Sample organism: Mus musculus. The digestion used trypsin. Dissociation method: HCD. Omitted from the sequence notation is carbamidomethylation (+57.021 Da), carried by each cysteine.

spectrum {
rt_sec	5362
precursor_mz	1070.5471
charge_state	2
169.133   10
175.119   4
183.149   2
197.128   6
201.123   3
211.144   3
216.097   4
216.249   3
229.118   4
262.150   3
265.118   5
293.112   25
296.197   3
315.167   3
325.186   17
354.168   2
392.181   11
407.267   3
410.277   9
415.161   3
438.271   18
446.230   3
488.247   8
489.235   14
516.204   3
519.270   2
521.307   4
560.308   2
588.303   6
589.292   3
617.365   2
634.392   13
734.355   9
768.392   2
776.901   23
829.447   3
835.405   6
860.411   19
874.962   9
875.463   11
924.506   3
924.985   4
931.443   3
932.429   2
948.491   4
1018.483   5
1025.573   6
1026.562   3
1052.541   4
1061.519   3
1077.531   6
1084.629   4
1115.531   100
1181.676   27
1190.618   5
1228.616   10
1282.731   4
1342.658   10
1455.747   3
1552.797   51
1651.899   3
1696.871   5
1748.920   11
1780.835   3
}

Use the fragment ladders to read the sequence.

Precursor m/z = 1070.5471, charge = 2+, neutral mass = 2139.080 Da.

y series, read from the C-terminus, starting from water plus a proton (19.018):
y1 175.119: +156.101 = R
y2 262.150: +87.031 = S
y4 488.247: +226.097 = a mass that would fit E + P
y5 589.292: +101.045 = T
y? 860.411: +271.119 = a mass that would fit D + R
y? 931.443: +71.032 = A
y? 1018.483: +87.040 = S
y? 1115.531: +97.048 = P
y? 1228.616: +113.085 = L/I
y? 1342.658: +114.042 = N
y? 1455.747: +113.089 = L/I
y? 1552.797: +97.050 = P
y? 1748.920: +196.123 = a mass that would fit P + V
Difference between MH+ and the last y ion: 391.17 = a stretch of undetermined residues

b series | from N-terminus | start H+ (1.007):
b2 293.112: +292.105 = a mass that would fit E + Y
b3 392.181: +99.069 = V
b4 489.235: +97.054 = P
b5 588.303: +99.068 = V
b? 1025.573: +437.270 = a stretch of undetermined residues

Reading, N- to C-terminus: (292.105 Da)VPVPLNLPSA(271.119 Da)T(226.097 Da)SR (unresolved stretches are given as masses). Leu and Ile weigh the same, so both are written L.

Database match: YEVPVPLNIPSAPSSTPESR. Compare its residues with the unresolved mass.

- YE: calculated 292.106, observed 292.105
- PSS: calculated 271.117, observed 271.119
- PE: calculated 226.095, observed 226.097
The whole peptide comes to 2139.085 Da, against 2139.080 measured.

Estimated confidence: high
Marked peaks: y11 = 1115.53, y15 = 1552.80, b2 = 293.11, y15^2 = 776.90, y8 = 860.41, internal-PLNI = 438.27, internal-PLN = 325.19, b4 = 489.24, internal-PVPLNI = 634.39, y17 = 1748.92, b3 = 392.18, y17^2 iso1 = 875.46, internal-VP-CO = 169.13, y12 = 1228.62, y13 = 1342.66, y17^2 = 874.96, y4 = 488.25, b9 = 1025.57, internal-VP = 197.13, b5 = 588.30, a2 = 265.12, y10 = 1018.48, internal-PVPLN = 521.31, y1 = 175.12, internal-EV = 229.12, internal-EV-CO = 201.12, y18^2 = 924.51, y5 = 589.29, internal-PVPL = 407.27, internal-PL = 211.14, internal-VPV = 296.20, y14 = 1455.75, y2 = 262.15, y9 = 931.44, internal-PL-CO = 183.15, a5 = 560.31, y15-NH3^2 = 768.39